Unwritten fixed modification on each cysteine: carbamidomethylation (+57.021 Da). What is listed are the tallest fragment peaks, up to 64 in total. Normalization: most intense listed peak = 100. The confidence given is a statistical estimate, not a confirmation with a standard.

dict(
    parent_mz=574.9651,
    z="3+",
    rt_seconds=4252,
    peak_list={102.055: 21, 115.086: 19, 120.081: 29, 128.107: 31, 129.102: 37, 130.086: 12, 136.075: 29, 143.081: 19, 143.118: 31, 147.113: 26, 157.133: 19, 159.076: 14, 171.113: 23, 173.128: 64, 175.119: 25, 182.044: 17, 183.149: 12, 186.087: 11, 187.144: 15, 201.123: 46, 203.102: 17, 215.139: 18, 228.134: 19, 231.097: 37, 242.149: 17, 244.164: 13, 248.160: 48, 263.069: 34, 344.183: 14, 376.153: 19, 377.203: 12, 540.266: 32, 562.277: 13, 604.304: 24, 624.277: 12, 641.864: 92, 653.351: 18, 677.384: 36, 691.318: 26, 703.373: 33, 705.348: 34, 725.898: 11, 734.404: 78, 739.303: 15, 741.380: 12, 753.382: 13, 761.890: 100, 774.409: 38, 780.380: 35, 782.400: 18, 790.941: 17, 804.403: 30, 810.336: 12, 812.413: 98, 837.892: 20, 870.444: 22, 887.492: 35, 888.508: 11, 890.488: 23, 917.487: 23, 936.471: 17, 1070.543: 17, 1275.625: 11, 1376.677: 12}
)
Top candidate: VTILRDDGAEIYETK
Assignment confidence: very strong, 99%
Modified residues: none | Formula: C75H123N19O27 | Monoisotopic mass: 1721.8836 Da | Cleavages seen: 9 of 14 | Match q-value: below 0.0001 | Measured neutral mass: 1721.873 Da | Order taken from the database: L4-A9
Ion assignments:
102.055 → E immonium
129.102 → y1-18
130.086 → y1-17
136.075 → Y immonium
147.113 → y1
173.128 → a2
201.123 → b2
248.160 → y2
377.203 → y3
540.266 → y4
653.351 → y5
705.348 → y12^2
753.382 → y13-17^2
761.890 → y13^2
780.380 → b14-17^2
782.400 → y6
812.413 → y14^2
1070.543 → b10
Probably mixed in: TELLECVAGR/2 at m/z 574.29, with y1 175.119, b2 231.097, b3 344.183, y5 562.277, y6 691.318, y7 804.403, y8 917.487

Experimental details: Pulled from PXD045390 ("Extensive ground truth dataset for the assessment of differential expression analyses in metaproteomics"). Protein cleavage by trypsin. For these measurements the instrument was Orbitrap Exploris 480 and fragmentation was done by HCD.